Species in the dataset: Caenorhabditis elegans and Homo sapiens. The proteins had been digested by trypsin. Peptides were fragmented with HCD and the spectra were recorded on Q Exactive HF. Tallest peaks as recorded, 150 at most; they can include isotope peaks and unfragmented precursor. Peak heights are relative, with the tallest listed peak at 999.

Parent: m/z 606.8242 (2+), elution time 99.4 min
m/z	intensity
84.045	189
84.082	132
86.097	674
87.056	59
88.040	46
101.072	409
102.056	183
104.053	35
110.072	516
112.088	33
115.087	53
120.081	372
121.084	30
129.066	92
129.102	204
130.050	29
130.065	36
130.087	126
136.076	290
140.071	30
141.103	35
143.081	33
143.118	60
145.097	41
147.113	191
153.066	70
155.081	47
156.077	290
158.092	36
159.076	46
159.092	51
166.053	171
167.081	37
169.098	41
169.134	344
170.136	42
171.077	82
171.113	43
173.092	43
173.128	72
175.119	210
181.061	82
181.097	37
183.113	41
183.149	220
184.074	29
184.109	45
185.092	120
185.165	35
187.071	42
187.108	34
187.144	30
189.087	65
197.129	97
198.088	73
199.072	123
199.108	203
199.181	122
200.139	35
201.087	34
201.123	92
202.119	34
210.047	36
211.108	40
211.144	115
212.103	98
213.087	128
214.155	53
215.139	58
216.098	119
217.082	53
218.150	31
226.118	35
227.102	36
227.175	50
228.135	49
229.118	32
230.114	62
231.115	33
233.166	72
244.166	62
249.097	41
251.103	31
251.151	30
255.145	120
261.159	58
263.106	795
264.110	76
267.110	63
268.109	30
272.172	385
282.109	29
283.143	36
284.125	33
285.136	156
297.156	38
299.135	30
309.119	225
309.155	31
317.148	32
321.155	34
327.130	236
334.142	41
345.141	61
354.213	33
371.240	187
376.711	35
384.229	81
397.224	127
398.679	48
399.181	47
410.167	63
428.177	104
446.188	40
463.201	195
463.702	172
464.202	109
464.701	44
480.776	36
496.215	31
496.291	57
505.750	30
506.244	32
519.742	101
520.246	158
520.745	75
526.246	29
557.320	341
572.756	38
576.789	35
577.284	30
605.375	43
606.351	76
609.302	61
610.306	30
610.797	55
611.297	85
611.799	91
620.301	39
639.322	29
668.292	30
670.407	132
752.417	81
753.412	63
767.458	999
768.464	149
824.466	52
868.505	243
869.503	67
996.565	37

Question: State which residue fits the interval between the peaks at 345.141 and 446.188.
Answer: Here the gap is 101.047, a match for threonine (T) with its residue mass of 101.048.

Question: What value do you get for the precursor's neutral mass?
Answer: By the relation M = (m/z − 1.00728) × 2, M is 1211.634 Da.

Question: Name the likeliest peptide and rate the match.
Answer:
1. ESQTPIWVPR, 0.99

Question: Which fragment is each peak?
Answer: 84.045 (imm(E-H2O)), 86.097 (imm(L/I)), 101.072 (imm(Q)), 102.056 (a1+), 112.088 (imm(R-NH3)), 158.092 (y1-NH3+), 159.092 (imm(W)), 175.119 (y1+), 189.087 (a2+), 199.072 (b2-H2O+), 217.082 (b2+), 255.145 (y2-NH3+), 272.172 (y2+), 317.148 (a3+), 327.130 (b3-H2O+), 345.141 (b3+), 354.213 (y3-NH3+), 371.240 (y3+), 384.229 (y6++), 397.224 (int. PIW), 428.177 (b4-H2O+), 446.188 (b4+), 496.291 (int. PIWV), 557.320 (y4+), 670.407 (y5+), 767.458 (y6+), 768.464 (y6+ iso1), 868.505 (y7+), 869.503 (y7+ iso1), 996.565 (y8+)

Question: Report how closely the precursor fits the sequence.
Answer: The calculated m/z equals 606.8222; accordingly, the error equals +3.3 ppm.